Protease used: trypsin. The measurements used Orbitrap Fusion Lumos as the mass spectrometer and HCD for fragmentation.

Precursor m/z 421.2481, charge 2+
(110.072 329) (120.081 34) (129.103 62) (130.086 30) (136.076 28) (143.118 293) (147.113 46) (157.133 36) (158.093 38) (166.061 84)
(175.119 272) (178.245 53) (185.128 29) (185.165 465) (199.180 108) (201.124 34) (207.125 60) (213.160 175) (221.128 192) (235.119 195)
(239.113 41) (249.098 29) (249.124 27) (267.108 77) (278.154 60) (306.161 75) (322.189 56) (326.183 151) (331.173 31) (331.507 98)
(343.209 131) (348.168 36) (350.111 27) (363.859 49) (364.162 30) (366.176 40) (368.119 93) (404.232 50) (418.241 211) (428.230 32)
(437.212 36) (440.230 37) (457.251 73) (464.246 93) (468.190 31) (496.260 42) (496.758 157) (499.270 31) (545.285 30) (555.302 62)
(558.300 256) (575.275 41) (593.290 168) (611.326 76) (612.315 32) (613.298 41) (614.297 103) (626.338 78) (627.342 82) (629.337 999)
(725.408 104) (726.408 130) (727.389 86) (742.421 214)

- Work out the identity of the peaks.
  157.13: internal LA-CO, 158.09: y1-NH3, 175.12: y1, 185.13: internal LA, 185.17: a2, 213.16: b2, 326.18: y3-NH3, 343.21: y3, 440.23: y4-NH3, 457.25: y4, 558.30: y5, 611.33: y6-H2O, 612.32: y6-NH3, 629.34: y6, 742.42: y7

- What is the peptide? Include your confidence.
  VLATNPAR, 0.99

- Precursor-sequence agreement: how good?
  m/z (calc) = 421.2482; error = -0.1 ppm.

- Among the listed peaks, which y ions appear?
  y1, y3, y4, y5, y6 and y7.

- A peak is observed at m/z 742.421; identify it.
  Identity of m/z 742.421: y7 - the last 7 residues (LATNPAR), charge 1+.